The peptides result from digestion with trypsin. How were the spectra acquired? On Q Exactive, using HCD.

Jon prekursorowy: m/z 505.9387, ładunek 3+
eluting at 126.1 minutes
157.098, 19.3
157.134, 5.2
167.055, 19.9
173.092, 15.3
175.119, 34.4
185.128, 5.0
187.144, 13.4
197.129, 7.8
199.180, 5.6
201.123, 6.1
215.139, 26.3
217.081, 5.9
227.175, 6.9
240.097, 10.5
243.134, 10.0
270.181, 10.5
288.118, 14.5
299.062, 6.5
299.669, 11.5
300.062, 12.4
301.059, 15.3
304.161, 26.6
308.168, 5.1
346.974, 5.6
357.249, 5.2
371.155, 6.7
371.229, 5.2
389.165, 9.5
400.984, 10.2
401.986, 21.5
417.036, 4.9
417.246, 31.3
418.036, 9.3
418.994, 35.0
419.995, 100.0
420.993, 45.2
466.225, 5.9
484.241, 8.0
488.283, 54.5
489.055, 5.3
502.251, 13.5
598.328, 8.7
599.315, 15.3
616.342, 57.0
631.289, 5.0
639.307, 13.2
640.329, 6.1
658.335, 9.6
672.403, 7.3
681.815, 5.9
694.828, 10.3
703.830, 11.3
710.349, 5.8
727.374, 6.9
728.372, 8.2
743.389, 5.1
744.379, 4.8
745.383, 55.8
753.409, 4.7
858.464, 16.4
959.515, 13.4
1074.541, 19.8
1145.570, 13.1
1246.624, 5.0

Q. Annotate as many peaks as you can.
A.
b2	157.098
int AI-28	157.134
int TA	173.092
y1	175.119
int AI	185.128
int IT-28	187.144
int IT-18	197.129
int IT	215.139
int DT	217.081
int LE	243.134
b3	270.181
int TAD	288.118
y5-18^2	299.669
y2	304.161
b4	371.229
int TADT	389.165
y3	417.246
y4	488.283
y5-18	598.328
y5-17	599.315
y5	616.342
b7-18	640.329
b7	658.335
y6-18	727.374
y6	745.383
b8-18	753.409
y7	858.464
y8	959.515
y9	1074.541
y10	1145.570
y11	1246.624

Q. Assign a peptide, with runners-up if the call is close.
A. GVITADTLEQAIER (prob. 99%)

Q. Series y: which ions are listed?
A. y1, y2, y3, y4, y5, y6, y7, y8, y9, y10 and y11.